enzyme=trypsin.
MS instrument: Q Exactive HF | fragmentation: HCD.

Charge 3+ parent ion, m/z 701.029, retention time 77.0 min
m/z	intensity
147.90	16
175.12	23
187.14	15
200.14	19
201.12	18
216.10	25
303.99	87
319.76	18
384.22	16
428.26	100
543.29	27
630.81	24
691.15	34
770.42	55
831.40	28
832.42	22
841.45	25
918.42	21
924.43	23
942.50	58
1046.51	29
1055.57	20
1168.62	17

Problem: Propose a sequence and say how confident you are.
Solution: KAC(cam)ADATLSQITANIDPVGR
Confidence: 0.99

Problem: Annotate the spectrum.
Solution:
- y_4, 428.26
- y_9, 942.50
- y_7, 770.42
- b_10, 1046.51
- b_8, 831.40
- y_5, 543.29
- internal-SQ, 216.10
- y_8, 841.45
- b_12^2, 630.81
- y_1, 175.12
- b_9, 918.42
- y_10, 1055.57
- b_2, 200.14
- internal-LS, 201.12

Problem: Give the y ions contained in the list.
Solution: y1, y4, y5, y7, y8, y9 and y10.

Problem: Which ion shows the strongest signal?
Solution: The signal at m/z 428.26 corresponds to y_4, namely the last 4 residues (PVGR), charge 1+.